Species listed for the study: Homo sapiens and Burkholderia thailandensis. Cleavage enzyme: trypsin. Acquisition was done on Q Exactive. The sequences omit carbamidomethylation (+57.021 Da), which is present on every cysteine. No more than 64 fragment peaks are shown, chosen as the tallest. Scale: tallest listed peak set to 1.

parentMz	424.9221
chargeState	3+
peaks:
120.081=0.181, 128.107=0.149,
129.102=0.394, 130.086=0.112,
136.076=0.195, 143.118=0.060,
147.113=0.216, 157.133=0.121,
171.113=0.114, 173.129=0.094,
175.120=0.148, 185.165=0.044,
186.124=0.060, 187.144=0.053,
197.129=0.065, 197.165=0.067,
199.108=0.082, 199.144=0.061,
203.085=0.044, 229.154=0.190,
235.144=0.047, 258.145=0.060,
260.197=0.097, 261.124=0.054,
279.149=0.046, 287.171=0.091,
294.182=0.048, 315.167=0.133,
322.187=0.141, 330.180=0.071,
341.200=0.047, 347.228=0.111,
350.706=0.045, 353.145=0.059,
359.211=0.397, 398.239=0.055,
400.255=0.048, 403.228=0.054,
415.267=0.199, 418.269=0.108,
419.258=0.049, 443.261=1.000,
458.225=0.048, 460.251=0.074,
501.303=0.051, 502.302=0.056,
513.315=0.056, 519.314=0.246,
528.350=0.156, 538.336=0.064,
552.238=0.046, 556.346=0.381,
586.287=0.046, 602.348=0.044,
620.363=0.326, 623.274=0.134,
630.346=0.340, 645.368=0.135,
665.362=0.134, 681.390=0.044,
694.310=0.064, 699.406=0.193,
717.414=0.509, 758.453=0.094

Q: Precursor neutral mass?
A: With 1.00728 as the proton mass, (m/z − 1.00728) × 3 = 1271.744 Da.

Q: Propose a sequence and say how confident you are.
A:
  KGSGLLPTTASLK [0.99]

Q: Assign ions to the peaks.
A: 129.102 [y(1)-H2O], 130.086 [y(1)-NH3], 143.118 [int. GL-CO], 147.113 [y(1)], 171.113 [int. GL], 186.124 [b(2)], 199.108 [int. PT], 258.145 [int. SGL], 260.197 [y(2)], 315.167 [int. GSGL], 330.180 [b(4)], 347.228 [y(3)], 359.211 [y(7)++], 400.255 [y(4)-H2O], 415.267 [a(5)], 418.269 [y(4)], 443.261 [b(5)], 458.225 [int. PTTAS], 501.303 [y(5)-H2O], 519.314 [y(5)], 528.350 [a(6)], 538.336 [b(6)-H2O], 556.346 [b(6)], 602.348 [y(6)-H2O], 620.363 [y(6)], 699.406 [y(7)-H2O], 717.414 [y(7)]

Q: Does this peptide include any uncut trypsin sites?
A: Cleavage did not occur after K1; the total is 1.

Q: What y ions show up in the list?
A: y1, y2, y3, y4, y5, y6 and y7.